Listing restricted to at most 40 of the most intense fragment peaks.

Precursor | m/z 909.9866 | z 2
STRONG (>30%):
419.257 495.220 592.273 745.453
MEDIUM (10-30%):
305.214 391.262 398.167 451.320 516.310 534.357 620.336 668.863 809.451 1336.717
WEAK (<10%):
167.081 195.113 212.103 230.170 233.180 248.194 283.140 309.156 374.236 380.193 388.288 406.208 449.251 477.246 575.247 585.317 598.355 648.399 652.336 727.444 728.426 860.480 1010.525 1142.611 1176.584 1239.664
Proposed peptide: (+304.21)-NPPPNADPNM(+15.99)K(+304.21) [99%]
Modifications: a TMTpro tag on the N-terminus, oxidation on M10 and a TMTpro tag on K11
Chemical formula: C66[13C]14H129N17[15N]4O24S
Precursor mass error: -0.3 ppm
Species: Rattus norvegicus
Observed mass: 1817.959 Da
Assigned peaks:
283.140  int PNA
305.214  tag ion
309.156  int PPN
380.193  int PPNA
391.262  a1
398.167  int PNAD
406.208  int PPPN
419.257  b1
451.320  y1
477.246  int PPPNA
495.220  int PPNAD
516.310  b2
534.357  y2-CH4SO
592.273  int PPPNAD
598.355  y2
620.336  y9-CH4SO^2
648.399  y3-CH4SO
652.336  y9^2
745.453  y4-CH4SO
809.451  y4
860.480  y5-CH4SO
1010.525  b7
1142.611  y8-CH4SO
1239.664  y9-CH4SO
1336.717  y10-CH4SO

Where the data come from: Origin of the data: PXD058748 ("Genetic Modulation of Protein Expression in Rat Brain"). organism=Rattus norvegicus. Sample conditions: material: whole brain. Cleaved with trypsin. Recorded with HCD fragmentation (instrument: Orbitrap Fusion).